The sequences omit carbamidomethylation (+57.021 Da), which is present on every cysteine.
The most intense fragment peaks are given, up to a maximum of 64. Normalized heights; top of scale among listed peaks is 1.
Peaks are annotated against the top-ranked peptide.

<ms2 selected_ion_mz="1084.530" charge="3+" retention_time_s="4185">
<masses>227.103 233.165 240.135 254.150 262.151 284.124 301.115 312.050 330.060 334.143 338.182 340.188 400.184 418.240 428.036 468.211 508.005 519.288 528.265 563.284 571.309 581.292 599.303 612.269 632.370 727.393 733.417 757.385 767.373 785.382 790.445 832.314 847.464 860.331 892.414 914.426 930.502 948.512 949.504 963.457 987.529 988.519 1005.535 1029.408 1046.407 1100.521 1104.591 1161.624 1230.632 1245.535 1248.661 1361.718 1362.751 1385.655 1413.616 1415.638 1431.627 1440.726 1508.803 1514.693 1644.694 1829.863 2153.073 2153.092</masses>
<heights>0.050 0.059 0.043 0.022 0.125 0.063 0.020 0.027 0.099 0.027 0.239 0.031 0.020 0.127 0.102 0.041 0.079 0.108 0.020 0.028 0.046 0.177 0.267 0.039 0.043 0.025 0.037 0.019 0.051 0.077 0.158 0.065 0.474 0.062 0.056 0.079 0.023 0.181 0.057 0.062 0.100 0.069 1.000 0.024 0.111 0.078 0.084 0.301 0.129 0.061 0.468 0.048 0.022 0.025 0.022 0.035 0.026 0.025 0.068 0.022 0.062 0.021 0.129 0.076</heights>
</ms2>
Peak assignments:
- y2 +SR, 262.151
- y4 +GV, 418.240
- y5 +T, 519.288
- y6 +L, 632.370
- y7 +T, 733.417
- y8 +G, 790.445
- y9 +G, 847.464
- y10 +T, 948.512
- y11 +G, 1005.535
- y12 +V, 1104.591
- y13 +G, 1161.624
- y14 +S, 1248.661
- y16 +FI, 1508.803
- b6, 599.303
- b7 +W, 785.382
- b8 +E, 914.426
- b11 +DTD, 1245.535
- b15, 1644.694
- y10-H2O, 930.502
- y11-H2O, 987.529
- y11-NH3, 988.519
- y14-H2O, 1230.632
- b5-H2O, 468.211
- b6-H2O, 581.292
- b7-H2O, 767.373
- a6, 571.309
- a7, 757.385
- int. PE, 227.103
- int. GPE, 284.124
- int. DGQ, 301.115
- int. PEI, 340.188
- int. DGQV, 400.184
Ranked matches:
* TTGPEIWEDTDGQVDVFISGVGTGGTLTGVSR (prob. 99%)
Molecular formula: C140H219N37O52 | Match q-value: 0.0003 | Neutral mass: 3250.568 Da

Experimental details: The digestion used trypsin.